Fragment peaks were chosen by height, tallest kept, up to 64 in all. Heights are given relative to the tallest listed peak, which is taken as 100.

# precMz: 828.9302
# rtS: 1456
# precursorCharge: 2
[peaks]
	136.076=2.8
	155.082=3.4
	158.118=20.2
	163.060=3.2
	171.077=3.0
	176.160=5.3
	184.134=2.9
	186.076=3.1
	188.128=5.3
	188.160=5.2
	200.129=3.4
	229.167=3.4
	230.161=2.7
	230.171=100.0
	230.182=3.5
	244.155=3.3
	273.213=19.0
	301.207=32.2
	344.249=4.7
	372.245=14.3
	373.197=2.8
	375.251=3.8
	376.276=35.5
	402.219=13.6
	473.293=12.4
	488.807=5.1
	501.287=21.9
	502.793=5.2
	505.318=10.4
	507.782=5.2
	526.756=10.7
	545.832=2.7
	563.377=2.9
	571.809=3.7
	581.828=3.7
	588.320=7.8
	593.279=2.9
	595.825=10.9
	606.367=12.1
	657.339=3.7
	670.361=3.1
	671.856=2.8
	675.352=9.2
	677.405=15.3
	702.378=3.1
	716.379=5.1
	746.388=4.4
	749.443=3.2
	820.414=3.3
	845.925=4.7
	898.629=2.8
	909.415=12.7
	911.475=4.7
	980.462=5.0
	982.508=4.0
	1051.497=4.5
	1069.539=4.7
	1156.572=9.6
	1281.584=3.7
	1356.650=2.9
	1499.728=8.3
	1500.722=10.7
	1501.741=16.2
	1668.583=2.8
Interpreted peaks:
- y1 +K(tmt), 376.276
- y2 +E, 505.318
- y3 +T, 606.367
- y4 +A, 677.405
- y6 +M(diox)A, 911.475
- y7 +A, 982.508
- y8 +S, 1069.539
- y9 +S, 1156.572
- y11 +AE, 1356.650
- b1 +(tmt)-A, 301.207
- b2 +A, 372.245
- b3 +E, 501.287
- b4 +S, 588.320
- b5 +S, 675.352
- b6 +A, 746.388
- b7 +M(diox), 909.415
- b8 +A, 980.462
- b9 +A, 1051.497
- b11 +TE, 1281.584
- y8-NH3++, 526.756
- b5-H2O, 657.339
- a1, 273.213
- a2, 344.249
- a3, 473.293
- precursor-NH3++, 820.414
- cleaved tag, 230.171
Likeliest peptide: (tmt)-AAESSAM(diox)AATEK(tmt)
Est. probability: 90%
PTMs: a TMT 6/10/11-plex tag on the N-terminus, dioxidation on M7 and a TMT 6/10/11-plex tag on K12; Error: +1.0 ppm; Bonds covered: 11 of 11; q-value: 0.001; Taxon: Mus musculus; Order not shown by the fragments: none

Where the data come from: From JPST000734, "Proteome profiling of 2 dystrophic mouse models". In terms of species, the sample is from Mus musculus. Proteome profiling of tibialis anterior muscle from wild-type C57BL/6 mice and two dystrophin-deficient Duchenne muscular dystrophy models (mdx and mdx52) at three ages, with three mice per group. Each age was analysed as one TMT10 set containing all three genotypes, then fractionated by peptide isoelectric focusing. Conditions of this sample: strain: C57BL/6 background; material: tibialis anterior muscle; health: mixed: healthy and Duchenne muscular dystrophy models; time: 16 weeks of age; multiplexed genotypes: wild type, mdx, mdx52 (3 mice each); fraction: IEF fraction 52. Proteolytic enzyme: trypsin. MS2 spectra: HCD, acquired on Q Exactive.